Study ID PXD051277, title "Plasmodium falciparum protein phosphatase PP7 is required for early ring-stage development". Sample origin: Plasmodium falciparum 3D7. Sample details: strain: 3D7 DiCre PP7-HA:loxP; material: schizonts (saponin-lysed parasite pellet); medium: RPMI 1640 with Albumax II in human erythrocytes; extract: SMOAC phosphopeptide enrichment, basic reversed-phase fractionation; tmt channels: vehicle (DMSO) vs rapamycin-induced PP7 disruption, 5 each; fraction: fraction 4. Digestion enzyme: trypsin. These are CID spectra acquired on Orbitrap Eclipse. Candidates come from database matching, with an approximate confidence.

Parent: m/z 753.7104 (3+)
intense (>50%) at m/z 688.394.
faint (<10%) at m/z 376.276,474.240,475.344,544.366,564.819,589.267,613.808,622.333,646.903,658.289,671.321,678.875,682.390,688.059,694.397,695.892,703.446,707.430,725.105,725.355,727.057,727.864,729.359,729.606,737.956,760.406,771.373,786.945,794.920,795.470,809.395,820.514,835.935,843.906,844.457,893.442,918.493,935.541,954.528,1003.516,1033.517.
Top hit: (+229.16)-EDDS(+79.97)IK(+229.16)DIYS(+79.97)VK(+229.16) [very high, 99%]
Modified residues: a TMT 6/10/11-plex tag on the N-terminus, phosphorylation on S4, a TMT 6/10/11-plex tag on K6, phosphorylation on S10 and a TMT 6/10/11-plex tag on K12 | Elemental formula: C85[13C]12H160N17[15N]3O36P2 | Precursor mass error: +0.0 ppm | Protein match: Chromatin assembly factor 1 subunit B, putative (PF3D7_1329300, Q8IE52) | Stretches of unproven order: E1-D2, S4-I5
Fragment assignments:
| m/z | ion |
|---|---|
| 376.28 | y1 |
| 475.34 | y2 |
| 918.49 | y5 |
| 1033.52 | y6 |
| 695.89 | y7²⁺ |
| 835.94 | y9²⁺ |
| 893.44 | y10²⁺ |
| 474.24 | b2 |
| 589.27 | b3 |
| 613.81 | b6²⁺ |
| 671.32 | b7²⁺ |
| 727.86 | b8²⁺ |
| 809.40 | b9²⁺ |
| 544.37 | y3-H3PO4 |
| 707.43 | y4-H3PO4 |
| 820.51 | y5-H3PO4 |
| 935.54 | y6-H3PO4 |
| 646.90 | y7-H3PO4²⁺ |
| 703.45 | y8-H3PO4²⁺ |
| 786.95 | y9-H3PO4²⁺ |
| 844.46 | y10-H3PO4²⁺ |
| 658.29 | b4-H3PO4 |
| 771.37 | b5-H3PO4 |
| 564.82 | b6-H3PO4²⁺ |
| 622.33 | b7-H3PO4²⁺ |
| 678.88 | b8-H3PO4²⁺ |
| 760.41 | b9-H3PO4²⁺ |
| 843.91 | b10-H3PO4²⁺ |